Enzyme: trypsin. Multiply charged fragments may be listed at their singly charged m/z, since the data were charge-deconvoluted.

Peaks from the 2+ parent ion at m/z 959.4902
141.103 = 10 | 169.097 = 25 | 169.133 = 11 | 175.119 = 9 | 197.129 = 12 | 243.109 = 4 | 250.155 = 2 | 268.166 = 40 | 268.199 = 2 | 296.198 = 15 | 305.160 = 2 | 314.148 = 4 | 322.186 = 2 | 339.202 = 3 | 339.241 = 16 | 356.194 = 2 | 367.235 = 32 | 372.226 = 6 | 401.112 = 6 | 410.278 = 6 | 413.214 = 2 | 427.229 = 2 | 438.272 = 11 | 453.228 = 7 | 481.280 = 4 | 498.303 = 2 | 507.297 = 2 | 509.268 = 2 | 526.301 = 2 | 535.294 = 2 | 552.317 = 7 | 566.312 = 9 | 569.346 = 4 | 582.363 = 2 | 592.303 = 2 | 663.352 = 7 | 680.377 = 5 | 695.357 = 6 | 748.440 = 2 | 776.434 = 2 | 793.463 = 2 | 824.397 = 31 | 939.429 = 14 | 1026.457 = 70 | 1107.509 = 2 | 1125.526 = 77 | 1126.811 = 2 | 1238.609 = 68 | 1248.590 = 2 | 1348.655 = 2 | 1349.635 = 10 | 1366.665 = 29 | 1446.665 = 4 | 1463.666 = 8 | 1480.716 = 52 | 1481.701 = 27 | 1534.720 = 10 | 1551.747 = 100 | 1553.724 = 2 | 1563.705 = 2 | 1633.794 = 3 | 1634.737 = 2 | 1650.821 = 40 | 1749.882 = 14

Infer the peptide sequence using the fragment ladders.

Neutral mass 1916.966 Da (precursor m/z 959.4902, 2+).

y ions read from the C-terminal end; the starting point is water plus a proton (19.018):
y1 175.119: +156.101 = R
y2 322.186: +147.067 = F
y3 453.228: +131.042 = M
y4 566.312: +113.084 = L/I
y5 695.357: +129.045 = E
y6 824.397: +129.040 = E
y7 939.429: +115.032 = D
y8 1026.457: +87.028 = S
y9 1125.526: +99.069 = V
y10 1238.609: +113.083 = L/I
y11 1366.665: +128.056 = Q
y12 1480.716: +114.051 = N
y13 1551.747: +71.031 = A
y14 1650.821: +99.074 = V
y15 1749.882: +99.061 = V
Remainder from the last y ion to MH+: 168.09 = a mass that would fit A + P

b ions read from the N-terminal end; the starting point is a proton (1.007):
b2 169.097: +168.090 = a mass that would fit A + P
b3 268.166: +99.069 = V
b4 367.235: +99.069 = V
b5 438.272: +71.037 = A
b6 552.317: +114.045 = N
b7 680.377: +128.060 = Q
b8 793.463: +113.086 = L/I

Putting the steps together: [168.090]VVANQLVSDEELMFR. This is not a full sequence. Read L as L or I.

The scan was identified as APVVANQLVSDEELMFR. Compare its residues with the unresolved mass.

AP accounts for the 168.090 gap (calc. 168.090).
Peptide mass: 1916.967 Da (calculated).

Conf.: confident
Interpreted peaks:
- 141.10: a(2)+
- 169.10: b(2)+
- 169.13: internal PV-CO
- 175.12: y(1)+
- 197.13: internal PV
- 243.11: internal NQ
- 250.16: b(3)-H2O+
- 268.17: b(3)+
- 296.20: internal PVV
- 305.16: y(2)-NH3+
- 314.15: internal ANQ
- 322.19: y(2)+
- 339.24: a(4)+
- 356.19: internal NQL
- 367.24: b(4)+
- 410.28: a(5)+
- 413.21: internal VANQ
- 427.23: internal ANQL
- 438.27: b(5)+
- 453.23: y(3)+
- 481.28: internal PVVAN
- 535.29: b(6)-NH3+
- 552.32: b(6)+
- 566.31: y(4)+
- 663.35: b(7)-NH3+
- 680.38: b(7)+
- 695.36: y(5)+
- 776.43: b(8)-NH3+
- 793.46: b(8)+
- 824.40: y(6)+
- 939.43: y(7)+
- 1026.46: y(8)+
- 1107.51: y(9)-H2O+
- 1125.53: y(9)+
- 1238.61: y(10)+
- 1348.66: y(11)-H2O+
- 1349.64: y(11)-NH3+
- 1366.67: y(11)+
- 1480.72: y(12)+
- 1534.72: y(13)-NH3+
- 1551.75: y(13)+
- 1633.79: y(14)-NH3+
- 1650.82: y(14)+
- 1749.88: y(15)+